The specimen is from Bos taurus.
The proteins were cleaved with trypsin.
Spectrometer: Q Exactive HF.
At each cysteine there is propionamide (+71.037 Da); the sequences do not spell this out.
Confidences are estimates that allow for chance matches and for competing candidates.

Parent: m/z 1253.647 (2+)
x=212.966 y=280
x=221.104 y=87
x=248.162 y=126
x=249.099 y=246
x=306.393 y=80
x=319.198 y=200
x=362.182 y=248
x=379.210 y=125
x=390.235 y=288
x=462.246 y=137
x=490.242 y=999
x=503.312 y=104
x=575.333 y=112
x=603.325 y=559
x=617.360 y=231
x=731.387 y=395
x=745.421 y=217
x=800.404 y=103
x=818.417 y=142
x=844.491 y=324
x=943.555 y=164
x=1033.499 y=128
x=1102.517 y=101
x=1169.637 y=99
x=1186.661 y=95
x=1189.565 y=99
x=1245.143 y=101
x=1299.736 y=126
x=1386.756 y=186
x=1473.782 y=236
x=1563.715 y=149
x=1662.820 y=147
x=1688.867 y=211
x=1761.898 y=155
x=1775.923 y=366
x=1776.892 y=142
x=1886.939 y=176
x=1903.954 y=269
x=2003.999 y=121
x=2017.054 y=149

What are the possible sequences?
(pyro)-QHLQIQSSQSSLNEVVQNLAATK (almost certain, 99%)

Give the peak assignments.
248.162: y2 +TK
319.198: y3 +A
390.235: y4 +A
503.312: y5 +L
617.360: y6 +N
745.421: y7 +Q
844.491: y8 +V
943.555: y9 +V
1186.661: y11 +NE
1299.736: y12 +L
1386.756: y13 +S
1473.782: y14 +S
1688.867: y16 +SQ
1775.923: y17 +S
1903.954: y18 +Q
2017.054: y19 +I
249.099: b2 +(pyro)-QH
362.182: b3 +L
490.242: b4 +Q
603.325: b5 +I
731.387: b6 +Q
818.417: b7 +S
1033.499: b9 +SQ
1563.715: b14
1662.820: b15 +V
1761.898: b16 +V
2003.999: b18 +QN
1169.637: y11-NH3
1886.939: y18-NH3
800.404: b7-H2O
1102.517: b10-H2O
1189.565: b11-H2O
221.104: a2
462.246: a4
575.333: a5
1245.143: precursor-NH3(2+)
379.210: internal HLQ

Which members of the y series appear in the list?
y2, y3, y4, y5, y6, y7, y8, y9, y11, y12, y13, y14, y16, y17, y18 and y19.